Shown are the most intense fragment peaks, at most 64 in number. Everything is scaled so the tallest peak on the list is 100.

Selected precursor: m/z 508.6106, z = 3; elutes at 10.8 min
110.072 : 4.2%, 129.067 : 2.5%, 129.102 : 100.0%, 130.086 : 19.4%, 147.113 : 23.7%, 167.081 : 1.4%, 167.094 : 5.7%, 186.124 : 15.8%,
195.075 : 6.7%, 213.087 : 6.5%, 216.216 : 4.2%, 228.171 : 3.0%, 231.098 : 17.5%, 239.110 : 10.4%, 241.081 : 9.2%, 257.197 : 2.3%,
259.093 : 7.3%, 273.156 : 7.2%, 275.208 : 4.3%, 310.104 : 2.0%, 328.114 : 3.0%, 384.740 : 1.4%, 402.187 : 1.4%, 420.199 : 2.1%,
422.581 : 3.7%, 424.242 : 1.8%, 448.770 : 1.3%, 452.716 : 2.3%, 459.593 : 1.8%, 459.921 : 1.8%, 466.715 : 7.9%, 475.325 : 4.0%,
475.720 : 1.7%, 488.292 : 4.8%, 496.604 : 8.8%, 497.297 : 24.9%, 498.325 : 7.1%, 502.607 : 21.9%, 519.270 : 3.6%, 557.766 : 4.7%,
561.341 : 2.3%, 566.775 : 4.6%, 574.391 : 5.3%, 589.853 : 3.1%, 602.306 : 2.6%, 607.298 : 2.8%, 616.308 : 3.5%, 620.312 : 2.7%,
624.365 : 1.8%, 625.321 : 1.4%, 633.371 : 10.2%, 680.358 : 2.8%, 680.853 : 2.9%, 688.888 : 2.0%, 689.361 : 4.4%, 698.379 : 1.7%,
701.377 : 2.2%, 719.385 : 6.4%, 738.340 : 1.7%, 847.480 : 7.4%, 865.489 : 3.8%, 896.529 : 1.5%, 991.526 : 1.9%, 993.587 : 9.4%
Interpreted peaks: 147.113 y1+ | 275.208 y2+ | 475.325 y4+ | 574.391 y5+ | 384.740 y6++ | 896.529 y8+ | 448.770 y8++ | 993.587 y9+ | 497.297 y9++ | 561.341 y10++ | 589.853 y11++ | 633.371 y12++ | 422.581 y12+++ | 259.093 b2+ | 475.720 b9++ | 689.361 b13++ | 129.102 y1-H2O+ | 130.086 y1-NH3+ | 257.197 y2-H2O+ | 488.292 y9-H2O++ | 624.365 y12-H2O++ | 688.888 y13-H2O++ | 241.081 b2-H2O+ | 328.114 b3-H2O+ | 738.340 b8-H2O+ | 466.715 b9-H2O++ | 566.775 b11-H2O++ | 616.308 b12-H2O++ | 680.358 b13-H2O++ | 680.853 b13-NH3++ | 231.098 a2+ | 502.607 prec-H2O+++ | 129.067 internal-GA | 186.124 internal-GK | 228.171 internal-VK | 273.156 internal-SGK | 420.199 internal-PGAH(+57.02) | 519.270 internal-PGAH(+57.02)V | 620.312 internal-PGAH(+57.02)VT | 110.072 imm. H
Proposed peptide: EESGKPGAH(+57.02)VTVKK
Reliability: 90%
Modifications: carbamidomethylation on H9 | Calculated mass: 1522.8104 Da | Mass error: -0.3 ppm | Bond coverage: 10 of 13 | Source protein: Heterogeneous nuclear ribonucleoproteins A2/B1 (HNRNPA2B1, P22626) | Taxon: Homo sapiens | Precursor neutral mass: 1522.810 Da | Order taken from the database: G7-A8, T11-V12

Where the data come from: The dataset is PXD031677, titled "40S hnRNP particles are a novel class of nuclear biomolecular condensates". The biological material was derived from Homo sapiens. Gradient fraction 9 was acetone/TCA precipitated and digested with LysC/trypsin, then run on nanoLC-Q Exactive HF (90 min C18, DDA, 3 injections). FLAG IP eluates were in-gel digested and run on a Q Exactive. Peptides were generated by digestion with trypsin.